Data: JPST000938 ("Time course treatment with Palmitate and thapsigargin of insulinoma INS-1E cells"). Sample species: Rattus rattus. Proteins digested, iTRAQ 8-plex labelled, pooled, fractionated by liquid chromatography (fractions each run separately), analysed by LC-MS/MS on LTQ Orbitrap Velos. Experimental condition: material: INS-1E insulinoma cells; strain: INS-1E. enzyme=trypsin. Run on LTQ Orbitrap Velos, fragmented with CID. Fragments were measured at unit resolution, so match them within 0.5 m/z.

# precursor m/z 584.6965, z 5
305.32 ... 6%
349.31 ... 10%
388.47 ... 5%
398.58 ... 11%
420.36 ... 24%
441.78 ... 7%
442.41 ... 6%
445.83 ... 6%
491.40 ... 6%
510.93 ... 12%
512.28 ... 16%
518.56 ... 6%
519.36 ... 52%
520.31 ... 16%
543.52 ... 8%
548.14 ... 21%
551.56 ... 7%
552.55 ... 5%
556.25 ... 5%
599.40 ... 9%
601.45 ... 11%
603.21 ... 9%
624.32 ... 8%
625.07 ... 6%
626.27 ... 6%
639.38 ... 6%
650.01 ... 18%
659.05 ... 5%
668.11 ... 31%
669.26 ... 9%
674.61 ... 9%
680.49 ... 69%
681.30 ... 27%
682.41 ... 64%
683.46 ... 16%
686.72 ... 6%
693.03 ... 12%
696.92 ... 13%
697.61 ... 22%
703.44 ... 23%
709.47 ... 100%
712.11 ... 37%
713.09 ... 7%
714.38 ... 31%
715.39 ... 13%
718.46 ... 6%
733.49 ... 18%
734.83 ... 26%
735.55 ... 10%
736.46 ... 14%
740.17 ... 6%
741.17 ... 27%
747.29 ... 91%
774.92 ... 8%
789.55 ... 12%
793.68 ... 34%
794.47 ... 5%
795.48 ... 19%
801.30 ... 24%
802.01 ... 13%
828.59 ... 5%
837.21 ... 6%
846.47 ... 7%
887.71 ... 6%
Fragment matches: {"y3": 349.31, "b1": 420.36, "a2": 491.40, "y4": 512.28, "b2": 519.36, "b2 13C": 520.31, "y5": 599.40, "y8(2+)": 624.32, "y9(2+)": 668.11, "b3": 682.41, "y16(3+)": 709.47, "b10(2+)": 712.11, "y6": 714.38, "y6 13C": 715.39, "b11(2+)": 793.68, "b4": 795.48, "b13(2+)": 887.71}
Proposed peptides: {"[iTRAQ8plex]-DVYLSPRDDGYSTK[iTRAQ8plex]DSYSSR": 0.99}
Calculated monoisotopic mass: 2918.4508 Da
Explained intensity: 42%
Bond coverage: 12 of 19
Order not fixed by the main ion series: S5-G10, S18-R20